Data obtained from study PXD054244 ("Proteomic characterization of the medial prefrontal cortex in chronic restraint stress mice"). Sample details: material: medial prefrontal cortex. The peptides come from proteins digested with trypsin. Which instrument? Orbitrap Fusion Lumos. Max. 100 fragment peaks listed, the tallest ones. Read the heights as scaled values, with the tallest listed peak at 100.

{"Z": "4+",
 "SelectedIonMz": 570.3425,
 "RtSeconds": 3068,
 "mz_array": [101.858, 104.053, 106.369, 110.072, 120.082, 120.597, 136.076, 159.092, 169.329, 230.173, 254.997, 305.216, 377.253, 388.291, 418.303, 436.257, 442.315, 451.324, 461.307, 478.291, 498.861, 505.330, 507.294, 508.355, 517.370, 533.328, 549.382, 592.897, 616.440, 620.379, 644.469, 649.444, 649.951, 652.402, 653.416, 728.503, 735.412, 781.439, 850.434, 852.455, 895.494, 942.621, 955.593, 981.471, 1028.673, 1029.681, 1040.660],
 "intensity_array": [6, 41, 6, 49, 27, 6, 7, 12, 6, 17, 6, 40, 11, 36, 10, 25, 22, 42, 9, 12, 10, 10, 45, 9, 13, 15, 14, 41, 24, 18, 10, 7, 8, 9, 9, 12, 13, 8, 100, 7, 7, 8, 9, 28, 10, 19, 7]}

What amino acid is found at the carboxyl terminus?
Lysine (K).

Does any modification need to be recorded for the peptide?
Yes, modified as follows: a TMTpro tag on the N-terminus, a TMTpro tag on K11 and a TMTpro tag on K12.

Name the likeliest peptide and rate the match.
#1 (+304.21)-MALDDMISTLK(+304.21)K(+304.21) - 99%

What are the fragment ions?
imm. M = 104.053 | tag ion = 305.216 | b1 = 436.257 | y2++ = 442.315 | y1 = 451.324 | y3++ = 498.861 | b2 = 507.294 | y4++ = 549.382 | y5++ = 592.897 | b3 = 620.379 | y6++ = 649.444 | y6++ iso1 = 649.951 | b4 = 735.412 | b5 = 850.434 | b6 = 981.471

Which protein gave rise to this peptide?
T-complex protein 1 subunit gamma (Cct3, P80318), residues 128 to 139.

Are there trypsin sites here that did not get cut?
Yes; the enzyme missed 1, after K11.

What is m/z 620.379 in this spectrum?
m/z: 620.379 | Ion: b3 | Description: the first 3 residues (MAL), charge 1+

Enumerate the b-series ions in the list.
b1, b2, b3, b4, b5 and b6.